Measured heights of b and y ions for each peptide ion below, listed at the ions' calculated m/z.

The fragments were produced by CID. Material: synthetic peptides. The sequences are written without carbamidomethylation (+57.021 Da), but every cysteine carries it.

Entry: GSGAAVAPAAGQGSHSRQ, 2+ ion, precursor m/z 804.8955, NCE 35
344.156		5 (b5)
390.210		6 (y3)
443.225		4 (b6)
514.262		6 (b7)
548.268		9 (y11^2)
583.787		14 (y12^2)
614.300		5 (y5)
633.321		10 (y13^2)
668.839		3 (y14^2)
671.322		5 (y6)
682.352		1 (b9)
704.358		3 (y15^2)
731.861		20 (b17^2)
732.869		7 (y16^2)
753.389		3 (b10)
776.385		1 (y17^2)
856.402		13 (y8)
927.439		8 (y9)
995.490		1 (b13)
998.476		4 (y10)
1095.529		100 (y11)
1166.566		45 (y12)
1219.581		4 (b15)
1265.635		9 (y13)
1306.613		3 (b16)

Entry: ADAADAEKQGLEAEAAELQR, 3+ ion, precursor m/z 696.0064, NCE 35
258.108		6 (b3)
303.178		19 (y2)
329.146		6 (b4)
344.193		1 (y6^2)
386.677		1 (b8^2)
408.714		2 (y7^2)
416.262		21 (y3)
444.173		13 (b5)
450.707		4 (b9^2)
479.217		5 (b10^2)
508.754		7 (y9^2)
515.210		8 (b6)
535.759		4 (b11^2)
545.304		44 (y4)
565.296		7 (y10^2)
593.807		7 (y11^2)
600.281		32 (b12^2)
616.341		58 (y5)
635.799		34 (b13^2)
644.252		26 (b7)
657.836		13 (y12^2)
687.378		100 (y6)
700.320		9 (b14^2)
721.884		11 (y13^2)
735.839		49 (b15^2)
771.358		39 (b16^2)
772.347		8 (b8)
786.405		19 (y14^2)
816.421		39 (y7)
821.923		7 (y15^2)
835.879		38 (b17^2)
879.437		24 (y16^2)
887.458		35 (y8)
892.421		26 (b18^2)
900.406		6 (b9)
914.955		20 (y17^2)
950.474		2 (y18^2)
956.450		27 (b19^2)
957.427		4 (b10)
1007.987		1 (y19^2)
1016.501		8 (y9)
1070.511		11 (b11)
1129.585		4 (y10)
1199.554		2 (b12)
1270.591		4 (b13)

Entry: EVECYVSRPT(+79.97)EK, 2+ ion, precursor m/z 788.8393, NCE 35
276.155		6 (y2)
358.161		1 (b3)
399.181		1 (y6^2)
448.716		1 (y7^2)
457.169		4 (y3)
512.232		6 (b8^2)
518.192		3 (b4)
530.247		3 (y8^2)
554.222		10 (y4)
560.758		1 (b9^2)
610.263		6 (y9^2)
651.265		1 (b10^2)
674.784		4 (y10^2)
681.255		11 (b5)
710.323		5 (y5)
715.786		3 (b11^2)
724.318		12 (y11^2)
780.323		100 (b6)
797.355		3 (y6)
896.424		5 (y7)
1023.456		21 (b8)
1059.487		3 (y8)
1219.518		2 (y9)
1301.523		1 (b10)
1430.566		2 (b11)

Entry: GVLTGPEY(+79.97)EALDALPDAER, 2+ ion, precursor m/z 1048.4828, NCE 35
304.162		2 (y2)
371.229		1 (b4)
375.199		12 (y3)
428.250		2 (b5)
490.226		10 (y4)
587.278		100 (y5)
600.299		2 (y11^2)
654.346		2 (b7)
700.362		27 (y6)
721.814		1 (y12^2)
771.400		19 (y7)
786.335		4 (y13^2)
834.861		17 (y14^2)
863.372		8 (y15^2)
886.427		33 (y8)
897.375		8 (b8)
913.896		20 (y16^2)
970.438		23 (y17^2)
999.511		28 (y9)
1019.972		18 (y18^2)
1026.418		31 (b9)
1070.548		8 (y10)
1097.455		10 (b10)
1199.590		9 (y11)
1210.539		13 (b11)
1325.566		14 (b12)
1396.603		18 (b13)
1442.620		5 (y12)
1509.687		51 (b14)
1606.740		4 (b15)
1668.715		5 (y14)
1721.767		2 (b16)
1725.737		9 (y15)
1792.804		1 (b17)
1921.847		3 (b18)

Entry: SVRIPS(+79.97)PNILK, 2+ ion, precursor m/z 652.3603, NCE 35
260.197		10 (y2)
292.692		1 (y5^2)
343.209		25 (b3)
360.676		1 (b6^2)
373.281		4 (y3)
409.202		4 (b7^2)
424.717		2 (y7^2)
456.293		82 (b4)
466.223		2 (b8^2)
487.324		6 (y4)
522.766		13 (b9^2)
553.346		6 (b5)
579.308		5 (b10^2)
584.377		100 (y5)
608.844		15 (y10^2)
720.344		3 (b6)
751.375		8 (y6)
848.428		51 (y7)
931.440		6 (b8)
961.512		3 (y8)
1044.524		15 (b9)
1157.608		14 (b10)

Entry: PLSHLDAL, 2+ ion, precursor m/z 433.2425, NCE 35
132.102		16 (y1)
203.139		11 (y2)
211.144		16 (b2)
274.663		1 (b5^2)
284.658		2 (y5^2)
298.176		2 (b3)
318.166		17 (y3)
332.177		49 (b6^2)
367.695		100 (b7^2)
384.716		58 (y7^2)
548.319		12 (b5)
568.309		2 (y5)
655.341		14 (y6)
663.346		18 (b6)
734.383		46 (b7)
768.425		5 (y7)

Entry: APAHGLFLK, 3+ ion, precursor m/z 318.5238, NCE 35
147.113		1 (y1)
169.097		3 (b2)
189.100		1 (b4^2)
260.197		3 (y2)
274.153		2 (b6^2)
357.719		4 (y6^2)
393.237		32 (y7^2)
407.265		4 (y3)
441.763		100 (y8^2)
577.371		2 (y5)

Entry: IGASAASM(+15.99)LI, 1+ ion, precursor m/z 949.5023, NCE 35
392.221		2 (y3)
400.219		2 (b5)
471.256		10 (b6)
479.253		8 (y4)
550.291		8 (y5)
558.288		5 (b7)
621.328		10 (y6)
705.324		39 (b8)
708.360		13 (y7)
779.397		8 (y8)
818.408		100 (b9)
836.418		6 (y9)

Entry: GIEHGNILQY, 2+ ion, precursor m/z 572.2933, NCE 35
182.081		9 (y1)
247.622		4 (b5^2)
310.140		19 (y2)
417.727		11 (b8^2)
423.224		15 (y3)
481.756		100 (b9^2)
536.308		2 (y4)
608.279		4 (b6)
721.363		36 (b7)
834.447		52 (b8)
962.505		34 (b9)

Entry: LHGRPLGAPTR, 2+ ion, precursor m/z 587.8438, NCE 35
175.119		10 (y1)
251.150		33 (b2)
276.167		13 (y2)
308.172		6 (b3)
337.708		4 (b6^2)
356.211		12 (y7^2)
373.219		10 (y3)
401.738		4 (b8^2)
434.262		4 (y8^2)
444.257		4 (y4)
462.772		17 (y9^2)
464.273		37 (b4)
500.788		2 (b10^2)
501.278		25 (y5)
531.302		17 (y10^2)
561.326		31 (b5)
614.362		4 (y6)
674.410		4 (b6)
711.415		100 (y7)
731.431		6 (b7)
802.468		31 (b8)
899.521		6 (b9)
924.537		4 (y9)
1000.569		12 (b10)

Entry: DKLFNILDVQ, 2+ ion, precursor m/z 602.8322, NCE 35
244.129		9 (b2)
246.145		15 (y2)
309.666		1 (b5^2)
357.213		5 (b3)
361.172		18 (y3)
422.750		2 (b7^2)
474.256		70 (y4)
480.263		9 (b8^2)
504.282		35 (b4)
529.798		31 (b9^2)
545.319		21 (y9^2)
587.340		44 (y5)
618.325		10 (b5)
701.383		37 (y6)
731.409		83 (b6)
844.493		53 (b7)
848.451		11 (y7)
959.520		31 (b8)
961.535		13 (y8)
1058.588		100 (b9)